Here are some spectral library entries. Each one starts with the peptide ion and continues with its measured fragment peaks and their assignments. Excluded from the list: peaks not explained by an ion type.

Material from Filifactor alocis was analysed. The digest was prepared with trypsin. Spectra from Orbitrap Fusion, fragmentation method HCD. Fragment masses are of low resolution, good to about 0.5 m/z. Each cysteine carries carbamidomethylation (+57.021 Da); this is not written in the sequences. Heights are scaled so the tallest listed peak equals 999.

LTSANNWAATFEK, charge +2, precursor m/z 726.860
147.1 263 = y1 / 187.1 567 = a2 / 215.1 689 = b2 / 276.2 168 = y2 / 284.1 287 = b3-H2O /
423.3 303 = y3 / 469.2 168 = b5-H2O / 524.2 553 = y4 / 595.2 718 = y5 / 666.3 914 = y6 /
667.3 307 = y6 M+1 / 670.3 342 = y12^2 / 852.4 620 = y7 / 853.3 216 = y7 M+1 / 858.4 315 = b8 /
966.4 401 = y8 / 967.4 237 = y8 M+1 / 1080.4 999 = y9 / 1081.3 233 = y9 M+1 / 1151.4 361 = y10 /
1221.5 191 = y11-NH3 / 1238.4 830 = y11 / 1239.5 469 = y11 M+1
Assignment confidence: 99%